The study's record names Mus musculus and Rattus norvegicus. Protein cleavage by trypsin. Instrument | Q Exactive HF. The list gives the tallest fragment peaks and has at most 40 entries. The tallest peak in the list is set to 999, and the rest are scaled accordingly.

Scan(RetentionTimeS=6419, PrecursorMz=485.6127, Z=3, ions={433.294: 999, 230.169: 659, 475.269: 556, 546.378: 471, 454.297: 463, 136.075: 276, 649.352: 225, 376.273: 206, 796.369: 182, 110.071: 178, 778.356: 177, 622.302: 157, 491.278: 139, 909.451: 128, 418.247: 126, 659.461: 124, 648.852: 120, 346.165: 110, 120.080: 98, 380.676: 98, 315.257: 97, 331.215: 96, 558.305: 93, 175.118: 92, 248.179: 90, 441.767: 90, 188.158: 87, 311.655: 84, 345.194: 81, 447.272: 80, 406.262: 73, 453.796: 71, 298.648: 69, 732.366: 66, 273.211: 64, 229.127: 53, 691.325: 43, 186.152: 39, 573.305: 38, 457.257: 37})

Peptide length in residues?
It contains 10 residues.

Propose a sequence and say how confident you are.
(tmt)-TSGM(ox)SSLLGK(tmt) (confidence 99%)

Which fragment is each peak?
whole tag: 230.169
b1: 331.215
y1: 376.273
b2: 418.247
y2: 433.294
a3: 447.272
b3-H2O: 457.257
b3: 475.269
y3: 546.378
b4-CH4SO: 558.305
b4: 622.302
y4: 659.461
b5-H2O: 691.325
b6-CH4SO: 732.366
b6-H2O: 778.356
b6: 796.369
b7: 909.451